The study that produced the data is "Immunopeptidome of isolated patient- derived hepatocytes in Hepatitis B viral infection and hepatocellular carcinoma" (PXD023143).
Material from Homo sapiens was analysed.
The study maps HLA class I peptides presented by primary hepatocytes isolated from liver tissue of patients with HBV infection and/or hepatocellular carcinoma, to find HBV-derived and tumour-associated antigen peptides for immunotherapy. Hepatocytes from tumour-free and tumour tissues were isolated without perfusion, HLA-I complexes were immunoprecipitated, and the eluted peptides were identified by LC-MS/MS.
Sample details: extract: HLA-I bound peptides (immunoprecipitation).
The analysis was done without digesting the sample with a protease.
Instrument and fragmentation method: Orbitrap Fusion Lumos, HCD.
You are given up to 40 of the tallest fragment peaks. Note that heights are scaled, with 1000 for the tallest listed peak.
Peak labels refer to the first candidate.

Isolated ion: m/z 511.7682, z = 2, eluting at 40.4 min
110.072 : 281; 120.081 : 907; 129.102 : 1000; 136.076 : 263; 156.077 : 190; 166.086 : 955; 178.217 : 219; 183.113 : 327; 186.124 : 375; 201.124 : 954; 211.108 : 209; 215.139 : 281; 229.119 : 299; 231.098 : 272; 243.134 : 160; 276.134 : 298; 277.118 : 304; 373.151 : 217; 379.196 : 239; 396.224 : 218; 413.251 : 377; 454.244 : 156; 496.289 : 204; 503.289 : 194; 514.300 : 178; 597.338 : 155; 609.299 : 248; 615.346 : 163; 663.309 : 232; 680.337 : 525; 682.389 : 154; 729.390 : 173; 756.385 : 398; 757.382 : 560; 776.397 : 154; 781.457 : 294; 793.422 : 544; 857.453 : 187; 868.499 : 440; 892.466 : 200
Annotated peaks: 166.09 [y1], 186.12 [b2], 413.25 [b4], 514.30 [b5], 615.35 [b6], 729.39 [b7], 857.45 [b8], 276.13 [y2-H2O], 277.12 [y2-NH3], 396.22 [b4-NH3], 496.29 [b5-H2O], 597.34 [b6-H2O], 120.08 [imm F]
Candidates, best first:
  GKNLTTNQF | confident, 99%
Formula: C44H71N13O15 | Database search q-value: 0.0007 | Protein match: Constitutive coactivator of PPAR-gamma-like protein 2 (FAM120C, Q9NX05) | Organism: Homo sapiens | Precursor neutral mass: 1021.522 Da | Residues whose order the peaks leave open: G1-K2, N3-L4